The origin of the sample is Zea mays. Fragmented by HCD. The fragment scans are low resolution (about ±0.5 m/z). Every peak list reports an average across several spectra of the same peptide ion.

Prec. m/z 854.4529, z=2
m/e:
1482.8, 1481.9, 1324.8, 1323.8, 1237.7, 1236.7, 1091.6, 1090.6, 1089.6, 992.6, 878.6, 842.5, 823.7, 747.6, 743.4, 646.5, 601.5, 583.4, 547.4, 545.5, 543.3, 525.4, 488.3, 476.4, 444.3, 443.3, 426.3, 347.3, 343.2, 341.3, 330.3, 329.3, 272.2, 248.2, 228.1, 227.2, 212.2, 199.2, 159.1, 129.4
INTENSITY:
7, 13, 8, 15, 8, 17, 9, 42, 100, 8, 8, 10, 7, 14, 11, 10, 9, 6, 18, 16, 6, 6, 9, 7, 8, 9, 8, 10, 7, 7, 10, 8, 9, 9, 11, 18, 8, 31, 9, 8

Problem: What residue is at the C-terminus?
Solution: Lysine, written K.

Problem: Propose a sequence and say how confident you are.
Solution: LLGTSFPNMTVAEVTK [almost certain]

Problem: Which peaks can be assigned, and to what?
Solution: 199.2 = a(2); 227.2 = b(2); 248.2 = y(2); 329.3 = y(3)-H2O; 330.3 = y(3)-NH3; 347.3 = y(3); 476.4 = y(4); 545.5 = y(10) 2+; 547.4 = y(5); 601.5 = b(6)-H2O; 646.5 = y(6); 747.6 = y(7); 878.6 = y(8); 992.6 = y(9); 1089.6 = y(10); 1090.6 = y(10) isotope; 1236.7 = y(11); 1237.7 = y(11) isotope; 1323.8 = y(12); 1324.8 = y(12) isotope; 1481.9 = y(14); 1482.8 = y(14) isotope